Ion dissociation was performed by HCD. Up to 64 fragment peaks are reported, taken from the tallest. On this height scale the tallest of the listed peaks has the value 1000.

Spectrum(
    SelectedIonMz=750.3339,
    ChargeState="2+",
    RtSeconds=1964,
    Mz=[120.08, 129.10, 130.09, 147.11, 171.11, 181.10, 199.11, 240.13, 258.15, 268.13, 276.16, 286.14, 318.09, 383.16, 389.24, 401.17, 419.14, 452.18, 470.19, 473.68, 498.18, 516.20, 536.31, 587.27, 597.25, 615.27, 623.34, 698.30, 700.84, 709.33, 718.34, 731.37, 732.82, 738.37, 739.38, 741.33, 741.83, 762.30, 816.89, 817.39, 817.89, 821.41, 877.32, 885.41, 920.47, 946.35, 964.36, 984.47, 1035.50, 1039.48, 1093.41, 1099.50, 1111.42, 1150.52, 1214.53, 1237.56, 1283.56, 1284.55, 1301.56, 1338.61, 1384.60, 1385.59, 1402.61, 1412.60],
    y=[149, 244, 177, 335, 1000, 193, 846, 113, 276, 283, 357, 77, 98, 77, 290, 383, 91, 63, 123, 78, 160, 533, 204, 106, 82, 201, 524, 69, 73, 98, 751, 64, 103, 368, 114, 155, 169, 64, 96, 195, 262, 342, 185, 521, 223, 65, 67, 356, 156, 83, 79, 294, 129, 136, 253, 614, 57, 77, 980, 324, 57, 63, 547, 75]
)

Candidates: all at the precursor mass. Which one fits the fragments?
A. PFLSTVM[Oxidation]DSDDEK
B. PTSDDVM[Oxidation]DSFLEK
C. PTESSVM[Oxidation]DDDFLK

(B)
Series b and y, matched ions: 3 for A, 21 for B and 5 for C.

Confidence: secure
What each peak is: 147.11 (y1 +K), 276.16 (y2 +E), 389.24 (y3 +L), 536.31 (y4 +F), 623.34 (y5 +S), 738.37 (y6 +D), 885.41 (y7 +M[Oxidation]), 984.47 (y8 +V), 1099.50 (y9 +D), 1214.53 (y10 +D), 1301.56 (y11 +S), 1402.61 (y12 +T), 199.11 (b2 +PT), 286.14 (b3 +S), 401.17 (b4 +D), 516.20 (b5 +D), 615.27 (b6 +V), 762.30 (b7 +M[Oxidation]), 877.32 (b8 +D), 964.36 (b9 +S), 1111.42 (b10 +F), 129.10 (y1-18), 130.09 (y1-17), 821.41 (y7-64), 920.47 (y8-64), 1035.50 (y9-64), 1150.52 (y10-64), 1237.56 (y11-64), 1283.56 (y11-18), 1284.55 (y11-17), 1338.61 (y12-64), 1384.60 (y12-18), 1385.59 (y12-17), 181.10 (b2-18), 268.13 (b3-18), 383.16 (b4-18), 498.18 (b5-18), 597.25 (b6-18), 698.30 (b7-64), 946.35 (b9-18), 1093.41 (b10-18), 171.11 (a2), 258.15 (a3), 587.27 (a6), 718.34 (precursor-64(2+)), 741.33 (precursor-18(2+)), 318.09 (int SDD), 419.14 (int TSDD), 120.08 (imm(F)), 741.83 (precursor-18(2+) isotope)